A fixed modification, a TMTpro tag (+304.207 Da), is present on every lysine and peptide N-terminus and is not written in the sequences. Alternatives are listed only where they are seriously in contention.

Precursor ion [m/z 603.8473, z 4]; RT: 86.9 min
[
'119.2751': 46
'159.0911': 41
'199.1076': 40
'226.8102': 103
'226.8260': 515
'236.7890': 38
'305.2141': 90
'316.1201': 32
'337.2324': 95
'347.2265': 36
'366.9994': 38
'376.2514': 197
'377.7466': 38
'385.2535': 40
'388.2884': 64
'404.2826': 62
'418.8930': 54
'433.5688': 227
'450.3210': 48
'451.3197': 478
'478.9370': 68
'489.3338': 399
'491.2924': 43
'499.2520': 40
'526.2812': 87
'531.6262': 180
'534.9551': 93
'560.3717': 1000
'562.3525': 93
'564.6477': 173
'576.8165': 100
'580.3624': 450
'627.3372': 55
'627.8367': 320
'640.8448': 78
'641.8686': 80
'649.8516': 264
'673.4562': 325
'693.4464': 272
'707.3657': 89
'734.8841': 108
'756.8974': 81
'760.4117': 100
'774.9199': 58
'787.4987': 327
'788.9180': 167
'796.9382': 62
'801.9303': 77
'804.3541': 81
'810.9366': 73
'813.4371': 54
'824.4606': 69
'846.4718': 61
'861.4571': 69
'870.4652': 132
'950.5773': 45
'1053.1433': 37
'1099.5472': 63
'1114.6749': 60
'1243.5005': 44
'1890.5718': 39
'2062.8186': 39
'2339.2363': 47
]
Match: none found
Observed mass: 2411.360 Da

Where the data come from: Cleavage enzyme: trypsin. Instrument used: Orbitrap Fusion Lumos.